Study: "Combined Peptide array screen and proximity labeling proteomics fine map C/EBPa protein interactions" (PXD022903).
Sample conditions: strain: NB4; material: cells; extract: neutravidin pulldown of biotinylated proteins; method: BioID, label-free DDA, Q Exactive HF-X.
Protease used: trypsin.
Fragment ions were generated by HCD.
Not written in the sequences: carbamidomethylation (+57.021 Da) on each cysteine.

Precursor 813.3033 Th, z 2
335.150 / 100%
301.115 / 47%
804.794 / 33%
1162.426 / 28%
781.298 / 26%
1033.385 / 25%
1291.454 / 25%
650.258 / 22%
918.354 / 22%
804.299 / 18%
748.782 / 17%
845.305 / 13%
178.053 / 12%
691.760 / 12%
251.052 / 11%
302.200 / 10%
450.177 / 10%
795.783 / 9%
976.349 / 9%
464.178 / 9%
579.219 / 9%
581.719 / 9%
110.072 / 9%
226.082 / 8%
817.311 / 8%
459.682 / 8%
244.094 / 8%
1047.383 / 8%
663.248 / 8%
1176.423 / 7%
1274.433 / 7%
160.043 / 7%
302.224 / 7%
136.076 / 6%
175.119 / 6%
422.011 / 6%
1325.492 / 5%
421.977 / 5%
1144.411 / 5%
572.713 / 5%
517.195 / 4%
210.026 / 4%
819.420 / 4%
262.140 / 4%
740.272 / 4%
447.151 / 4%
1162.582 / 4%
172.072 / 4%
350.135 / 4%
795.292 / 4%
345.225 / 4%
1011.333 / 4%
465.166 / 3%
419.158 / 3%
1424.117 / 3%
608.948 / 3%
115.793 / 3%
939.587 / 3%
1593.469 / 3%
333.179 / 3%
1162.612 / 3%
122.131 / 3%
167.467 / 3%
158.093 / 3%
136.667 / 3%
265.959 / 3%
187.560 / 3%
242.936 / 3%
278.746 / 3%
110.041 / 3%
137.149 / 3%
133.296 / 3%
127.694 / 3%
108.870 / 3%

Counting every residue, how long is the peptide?
Residue count: 13.

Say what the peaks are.
175.12  y1+ +R
335.15  y2+ +C
450.18  y3+ +D
579.22  y4+ +E
650.26  y5+ +A
781.30  y6+ +M
918.35  y7+ +H
459.68  y7++
1033.39  y8+ +D
517.20  y8++
1162.43  y9+ +E
581.72  y9++
1325.49  y10+ +Y
663.25  y10++
691.76  y11++ +G
748.78  y12++ +N
244.09  b2+ +(+42.01)-SN
301.12  b3+ +G
464.18  b4+ +Y
845.31  b7+ +EDH
976.35  b8+ +M
1047.38  b9+ +A
1176.42  b10+ +E
1291.45  b11+ +D
158.09  y1-NH3+
1144.41  y9-H2O+
572.71  y9-H2O++
740.27  y12-NH3++
226.08  b2-H2O+
447.15  b4-NH3+
1274.43  b11-NH3+
817.31  a7+
804.30  parent-H2O++
804.79  parent-NH3++
172.07  int. NG
350.14  int. GYE
465.17  int. GYED
110.07  Imm-H
136.08  Imm-Y

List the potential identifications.
(+42.01)-SNGYEDHMAEDCR
Conf.: almost certain

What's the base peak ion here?
The ion y2+ accounts for m/z 335.150: the last 2 residues (CR), charge 1+.